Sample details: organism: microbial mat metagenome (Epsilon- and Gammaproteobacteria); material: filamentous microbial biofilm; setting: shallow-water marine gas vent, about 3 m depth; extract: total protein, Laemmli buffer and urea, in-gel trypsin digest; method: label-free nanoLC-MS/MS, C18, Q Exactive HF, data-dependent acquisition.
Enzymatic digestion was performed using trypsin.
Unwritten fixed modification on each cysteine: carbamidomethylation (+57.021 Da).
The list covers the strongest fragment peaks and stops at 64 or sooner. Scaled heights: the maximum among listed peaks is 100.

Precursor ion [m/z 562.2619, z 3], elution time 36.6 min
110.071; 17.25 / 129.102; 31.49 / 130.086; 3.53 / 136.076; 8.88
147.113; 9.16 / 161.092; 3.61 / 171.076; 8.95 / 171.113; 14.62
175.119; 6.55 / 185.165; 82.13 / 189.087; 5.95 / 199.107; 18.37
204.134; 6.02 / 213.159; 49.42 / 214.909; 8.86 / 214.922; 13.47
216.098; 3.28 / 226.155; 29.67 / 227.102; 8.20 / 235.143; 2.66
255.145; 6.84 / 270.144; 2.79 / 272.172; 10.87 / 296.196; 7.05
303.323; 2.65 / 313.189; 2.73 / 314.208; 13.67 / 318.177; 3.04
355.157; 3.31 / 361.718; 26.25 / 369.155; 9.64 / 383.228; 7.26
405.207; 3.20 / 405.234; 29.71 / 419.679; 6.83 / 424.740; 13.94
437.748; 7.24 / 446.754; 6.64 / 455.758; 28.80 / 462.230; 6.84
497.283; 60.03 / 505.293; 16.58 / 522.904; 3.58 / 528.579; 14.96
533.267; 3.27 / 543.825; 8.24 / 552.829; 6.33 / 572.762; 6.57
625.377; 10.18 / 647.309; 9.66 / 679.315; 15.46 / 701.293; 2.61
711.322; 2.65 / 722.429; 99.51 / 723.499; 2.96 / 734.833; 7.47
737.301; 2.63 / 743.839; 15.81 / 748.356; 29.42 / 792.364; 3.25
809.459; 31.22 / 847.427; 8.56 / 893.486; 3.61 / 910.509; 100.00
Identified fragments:
H immonium	110.07
y1-H2O	129.10
y1-NH3	130.09
y1	147.11
a2	171.11
b2	199.11
y2	204.13
y3	318.18
y4	405.21
b8^2	419.68
y5	462.23
y16^3	528.58
y6	533.27
y11^2	572.76
y7	647.31
y14^2	679.32
b7	701.29
y15-H2O^2	734.83
y15^2	743.84
y8	748.36
y16^2	792.36
y9	847.43
Leading candidate: TPEGGVCHVTNAGSNGK
Probability: 99%
Alternatives: none found
Elemental formula: C67H109N23O26S | Error: +0.2 ppm | Matched intensity: 24% | Residues the ladder does not order: G4-V6